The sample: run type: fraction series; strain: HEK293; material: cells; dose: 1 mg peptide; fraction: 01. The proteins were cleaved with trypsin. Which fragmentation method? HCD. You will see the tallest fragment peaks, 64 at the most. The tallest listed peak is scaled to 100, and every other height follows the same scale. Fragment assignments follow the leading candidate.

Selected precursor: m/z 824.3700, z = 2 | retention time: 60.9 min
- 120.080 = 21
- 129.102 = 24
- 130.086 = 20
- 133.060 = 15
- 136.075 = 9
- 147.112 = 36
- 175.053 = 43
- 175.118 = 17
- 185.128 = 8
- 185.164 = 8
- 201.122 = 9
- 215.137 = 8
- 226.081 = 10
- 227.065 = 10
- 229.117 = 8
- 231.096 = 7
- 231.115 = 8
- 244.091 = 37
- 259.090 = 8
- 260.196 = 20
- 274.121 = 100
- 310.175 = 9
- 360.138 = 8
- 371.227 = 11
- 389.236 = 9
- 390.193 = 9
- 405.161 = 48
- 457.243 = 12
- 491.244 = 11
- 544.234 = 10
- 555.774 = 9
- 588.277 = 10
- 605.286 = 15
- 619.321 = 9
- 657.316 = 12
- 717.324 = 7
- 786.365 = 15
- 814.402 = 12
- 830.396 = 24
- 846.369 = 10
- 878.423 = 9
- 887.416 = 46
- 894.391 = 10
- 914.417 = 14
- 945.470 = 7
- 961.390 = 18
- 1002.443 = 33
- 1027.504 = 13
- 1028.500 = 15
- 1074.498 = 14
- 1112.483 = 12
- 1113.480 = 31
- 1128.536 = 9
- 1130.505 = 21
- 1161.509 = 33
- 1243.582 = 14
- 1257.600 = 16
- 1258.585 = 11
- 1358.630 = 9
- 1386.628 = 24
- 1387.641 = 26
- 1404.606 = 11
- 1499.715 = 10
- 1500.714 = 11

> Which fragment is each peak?
147.11  y1 +K
390.19  y4 +GAD
491.24  y5 +T
605.29  y6 +N
830.40  y8 +PQ
887.42  y9 +G
1002.44  y10 +D
1130.51  y11 +Q
1243.58  y12 +I
175.05  b1 +[+43.0058]-M
274.12  b2 +V
405.16  b3 +M
129.10  y1-H2O
130.09  y1-NH3
1112.48  y11-H2O
1113.48  y11-NH3
231.12  int VM
244.09  int QD

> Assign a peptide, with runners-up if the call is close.
[+43.0058]-MVMIQDGPQNTGADK
ID confidence: 0.99

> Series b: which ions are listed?
b1, b2 and b3.